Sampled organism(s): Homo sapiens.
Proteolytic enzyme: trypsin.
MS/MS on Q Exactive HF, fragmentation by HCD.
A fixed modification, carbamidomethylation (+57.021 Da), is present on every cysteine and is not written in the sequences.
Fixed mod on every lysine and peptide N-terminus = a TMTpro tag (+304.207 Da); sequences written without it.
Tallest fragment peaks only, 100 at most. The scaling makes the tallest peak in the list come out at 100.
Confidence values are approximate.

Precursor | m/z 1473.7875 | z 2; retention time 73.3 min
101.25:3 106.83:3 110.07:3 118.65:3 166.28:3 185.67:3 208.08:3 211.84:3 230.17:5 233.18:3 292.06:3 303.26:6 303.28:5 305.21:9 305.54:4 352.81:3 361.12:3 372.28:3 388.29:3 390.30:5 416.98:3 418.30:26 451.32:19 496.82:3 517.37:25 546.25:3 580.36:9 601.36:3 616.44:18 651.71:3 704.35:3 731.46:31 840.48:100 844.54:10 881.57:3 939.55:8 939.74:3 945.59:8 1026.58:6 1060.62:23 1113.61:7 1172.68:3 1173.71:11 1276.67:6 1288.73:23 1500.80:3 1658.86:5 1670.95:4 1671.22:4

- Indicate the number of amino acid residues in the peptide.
  Its length is 21 residues.

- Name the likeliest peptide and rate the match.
  LVVDLTDIDPDVAYSSVPYEK - high

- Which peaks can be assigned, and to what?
  305.21 (whole tag) | 390.30 (a1) | 418.30 (b1) | 451.32 (y1) | 517.37 (b2) | 546.25 (int. PDVAY) | 580.36 (y2) | 616.44 (b3) | 731.46 (b4) | 840.48 (y4) | 844.54 (b5) | 939.55 (y5) | 945.59 (b6) | 1026.58 (y6) | 1060.62 (b7) | 1113.61 (y7) | 1173.71 (b8) | 1276.67 (y8) | 1288.73 (b9) | 1500.80 (b11) | 1658.86 (y12)

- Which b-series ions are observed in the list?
  b1, b2, b3, b4, b5, b6, b7, b8, b9 and b11.

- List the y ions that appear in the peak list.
  y1, y2, y4, y5, y6, y7, y8 and y12.